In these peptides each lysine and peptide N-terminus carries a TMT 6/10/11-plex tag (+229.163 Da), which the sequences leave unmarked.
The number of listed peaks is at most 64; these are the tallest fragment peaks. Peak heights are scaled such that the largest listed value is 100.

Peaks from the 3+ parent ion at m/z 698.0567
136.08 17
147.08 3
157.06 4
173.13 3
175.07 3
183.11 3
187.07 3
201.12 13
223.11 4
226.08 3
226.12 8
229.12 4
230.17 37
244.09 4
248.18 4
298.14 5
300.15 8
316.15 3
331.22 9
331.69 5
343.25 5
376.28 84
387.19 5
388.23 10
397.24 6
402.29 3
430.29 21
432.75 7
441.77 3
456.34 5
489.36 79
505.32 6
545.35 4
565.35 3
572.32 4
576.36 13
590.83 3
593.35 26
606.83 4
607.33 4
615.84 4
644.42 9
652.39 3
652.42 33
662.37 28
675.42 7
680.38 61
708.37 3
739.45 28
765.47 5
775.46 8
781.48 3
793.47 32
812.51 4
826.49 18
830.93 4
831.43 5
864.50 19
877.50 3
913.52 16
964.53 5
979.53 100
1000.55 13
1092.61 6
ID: TVYSLADLSSSSYLK
Certainty: 0.99
Could also be: none found
Modified residues: only the fixed ones; Precursor error: -1.1 ppm; Share of listed intensity explained: 83%; Cleavages seen: 14 of 14; Taxon: Drosophila melanogaster; Precursor neutral mass: 2091.148 Da
Annotated peaks: b7+ 979.53 | y1+ 376.28 | y2+ 489.36 | b4+ 680.38 | cleaved tag 230.17 | y3+ 652.42 | b5+ 793.47 | b4-H2O+ 662.37 | y4+ 739.45 | b3+ 593.35 | b2+ 430.29 | b6+ 864.50 | y5+ 826.49 | imm Y 136.08 | y6+ 913.52 | internal SL 201.12 | y7+ 1000.55 | b1+ 331.22 | internal LAD 300.15 | b5-H2O+ 775.46 | b8+ 1092.61 | internal DLS-H2O 298.14 | a5+ 765.47 | internal SLAD 387.19 | internal SS-H2O 157.06 | internal DL 229.12 | internal SL-CO 173.13 | a2+ 402.29 | internal SL-H2O 183.11 | internal AD 187.07 | internal SS 175.07 | internal DLS 316.15 | a3+ 565.35 | internal SS-CO 147.08 | a4+ 652.39

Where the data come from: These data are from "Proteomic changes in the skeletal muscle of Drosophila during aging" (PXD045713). Organism(s): Drosophila melanogaster. Sample details: run type: fraction series; strain: w1118; material: thorax (skeletal muscle), male; mixed conditions: age 1 week and 8 weeks; fraction: 6. Protease used: trypsin. Instrument = Orbitrap Fusion; fragmentation = HCD.